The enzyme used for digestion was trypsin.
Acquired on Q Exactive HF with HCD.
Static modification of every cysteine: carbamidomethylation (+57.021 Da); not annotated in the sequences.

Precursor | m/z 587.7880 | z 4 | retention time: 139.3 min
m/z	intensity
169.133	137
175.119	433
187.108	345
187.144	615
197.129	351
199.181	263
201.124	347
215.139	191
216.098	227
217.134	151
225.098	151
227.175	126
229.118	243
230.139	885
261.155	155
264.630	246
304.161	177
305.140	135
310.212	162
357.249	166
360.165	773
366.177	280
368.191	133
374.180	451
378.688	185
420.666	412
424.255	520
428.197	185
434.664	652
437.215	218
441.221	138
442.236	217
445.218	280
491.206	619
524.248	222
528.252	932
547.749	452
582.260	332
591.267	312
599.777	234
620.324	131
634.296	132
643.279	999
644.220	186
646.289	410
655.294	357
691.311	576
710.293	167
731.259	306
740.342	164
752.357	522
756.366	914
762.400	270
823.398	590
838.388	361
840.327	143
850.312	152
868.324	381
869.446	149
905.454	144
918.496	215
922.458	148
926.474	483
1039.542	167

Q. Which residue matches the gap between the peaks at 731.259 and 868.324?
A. The gap amounts to 137.065; the matching residue is histidine (H) at residue mass 137.059.

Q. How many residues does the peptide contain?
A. Length: 20 residues.

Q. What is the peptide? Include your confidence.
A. (+42.01)-SFHDDSHILSQLGILDSHER (99%)

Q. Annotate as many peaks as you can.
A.
* 643.279 = y5
* 528.252 = y4
* 756.366 = y6
* 434.664 = b7++
* 491.206 = b8++
* 926.474 = y8
* 547.749 = b9++
* 175.119 = y1
* 646.289 = b11-H2O++
* 868.324 = b7
* 655.294 = b11++
* 201.124 = int. LS
* 582.260 = b10-H2O++
* 591.267 = b10++
* 731.259 = b6
* 199.181 = int. IL-CO
* 264.630 = y4++
* 229.118 = int. LD
* 216.098 = int. SQ
* 378.688 = y6++
* 304.161 = y2
* 1039.542 = y9
* 740.342 = b13++
* 850.312 = b7-H2O
* 225.098 = int. SH
* 869.446 = y7
* 840.327 = a7
* 441.221 = y3
* 227.175 = int. IL

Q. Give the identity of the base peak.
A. Assignment for m/z 643.279: y5, i.e. the last 5 residues (DSHER), charge 1+.

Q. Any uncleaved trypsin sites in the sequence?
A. No site was missed.